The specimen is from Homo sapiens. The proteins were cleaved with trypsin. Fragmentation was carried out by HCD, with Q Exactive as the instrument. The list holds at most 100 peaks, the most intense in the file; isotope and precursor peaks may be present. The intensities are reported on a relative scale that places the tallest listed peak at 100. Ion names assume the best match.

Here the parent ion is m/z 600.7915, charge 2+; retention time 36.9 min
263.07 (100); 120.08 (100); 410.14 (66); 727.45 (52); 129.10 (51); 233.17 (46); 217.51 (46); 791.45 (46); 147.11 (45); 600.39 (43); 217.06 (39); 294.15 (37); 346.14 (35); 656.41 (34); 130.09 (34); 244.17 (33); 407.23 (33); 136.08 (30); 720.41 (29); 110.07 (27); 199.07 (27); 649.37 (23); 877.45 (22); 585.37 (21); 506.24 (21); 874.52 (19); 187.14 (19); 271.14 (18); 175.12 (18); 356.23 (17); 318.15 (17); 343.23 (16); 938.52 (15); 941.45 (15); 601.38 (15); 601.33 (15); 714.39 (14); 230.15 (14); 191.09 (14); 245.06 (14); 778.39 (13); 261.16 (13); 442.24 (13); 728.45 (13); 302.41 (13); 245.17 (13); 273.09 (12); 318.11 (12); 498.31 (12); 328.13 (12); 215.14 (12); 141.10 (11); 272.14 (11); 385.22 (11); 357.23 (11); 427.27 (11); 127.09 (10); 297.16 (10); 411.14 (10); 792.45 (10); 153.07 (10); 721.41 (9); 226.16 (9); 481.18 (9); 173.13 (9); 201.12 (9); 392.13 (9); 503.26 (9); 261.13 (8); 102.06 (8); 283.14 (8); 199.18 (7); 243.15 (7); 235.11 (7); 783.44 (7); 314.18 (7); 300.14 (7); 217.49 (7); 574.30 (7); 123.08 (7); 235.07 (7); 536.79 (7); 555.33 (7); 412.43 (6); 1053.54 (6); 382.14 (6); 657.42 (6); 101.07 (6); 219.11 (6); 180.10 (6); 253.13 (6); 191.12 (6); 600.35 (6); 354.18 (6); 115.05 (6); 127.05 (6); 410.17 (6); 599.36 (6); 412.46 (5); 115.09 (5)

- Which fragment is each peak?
  y1+	147.11
y2+	294.15
y3+	407.23
y4+	649.37
y5+	720.41
y6+	791.45
y7+	938.52
y8+	1053.54
b2+	263.07
b3+	410.14
b4+	481.18
y1-H2O+	129.10
y1-NH3+	130.09
y2-CH4SO+	230.15
y3-CH4SO+	343.23
y4-CH4SO+	585.37
y5-CH4SO+	656.41
y6-CH4SO+	727.45
y7-CH4SO+	874.52
b2-CH4SO+	199.07
b2-H2O+	245.06
b3-CH4SO+	346.14
b3-H2O+	392.13
a2+	235.07
a3+	382.14
internal-AAK(gg)	385.22
internal-AK(gg)L	427.27
internal-AAK(gg)L	498.31
internal-K(gg)LM(ox)	503.26
internal-AK(gg)LM(ox)	574.30
imm F	120.08
b3+ iso1	411.14
y5-CH4SO+ iso1	657.42
y5+ iso1	721.41
y6-CH4SO+ iso1	728.45
y6+ iso1	792.45

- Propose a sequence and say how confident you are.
  M(ox)DFAAK(gg)LM(ox)K
How sure: near certain, 99%
Next best: none found

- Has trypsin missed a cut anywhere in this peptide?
  It has none.

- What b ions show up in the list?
  b2, b3 and b4.

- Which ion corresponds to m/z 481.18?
  The signal at m/z 481.18 corresponds to b4+, namely the first 4 residues (MDFA), charge 1+.

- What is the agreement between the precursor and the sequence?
  Calculated m/z 600.7912 implies an error of +0.5 ppm.